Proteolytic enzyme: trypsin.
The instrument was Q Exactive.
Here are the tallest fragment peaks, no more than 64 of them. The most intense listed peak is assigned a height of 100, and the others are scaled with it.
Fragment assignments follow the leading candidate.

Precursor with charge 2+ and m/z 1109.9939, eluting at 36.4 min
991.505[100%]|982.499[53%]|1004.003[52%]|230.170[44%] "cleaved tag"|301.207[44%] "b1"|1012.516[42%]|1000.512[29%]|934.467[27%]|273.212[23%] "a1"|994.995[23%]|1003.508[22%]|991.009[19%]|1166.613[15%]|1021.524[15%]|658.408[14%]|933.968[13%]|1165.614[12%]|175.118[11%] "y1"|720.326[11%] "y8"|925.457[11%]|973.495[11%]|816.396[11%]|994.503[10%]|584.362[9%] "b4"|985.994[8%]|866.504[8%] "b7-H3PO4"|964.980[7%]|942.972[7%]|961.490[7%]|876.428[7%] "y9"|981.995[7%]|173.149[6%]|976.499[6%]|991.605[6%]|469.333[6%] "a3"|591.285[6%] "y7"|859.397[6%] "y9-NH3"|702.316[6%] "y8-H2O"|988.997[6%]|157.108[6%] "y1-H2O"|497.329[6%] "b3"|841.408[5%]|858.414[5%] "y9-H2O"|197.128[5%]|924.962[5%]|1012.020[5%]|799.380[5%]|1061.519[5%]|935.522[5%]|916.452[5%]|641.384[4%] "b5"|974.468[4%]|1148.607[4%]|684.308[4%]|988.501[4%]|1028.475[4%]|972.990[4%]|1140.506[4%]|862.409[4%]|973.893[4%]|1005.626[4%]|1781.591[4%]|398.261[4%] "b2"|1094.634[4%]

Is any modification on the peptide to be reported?
Yes, it is modified: a TMT 6/10/11-plex tag on the N-terminus, phosphorylation on S6 and phosphorylation on S8.

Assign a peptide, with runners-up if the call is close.
(tmt)-APVSGS(ph)RS(ph)PDREASGSGGR (fairly confident)

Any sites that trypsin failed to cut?
Total missed: 2 (after R7 and R11).

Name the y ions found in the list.
y1, y7, y8 and y9.

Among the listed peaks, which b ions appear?
b1, b2, b3, b4 and b5.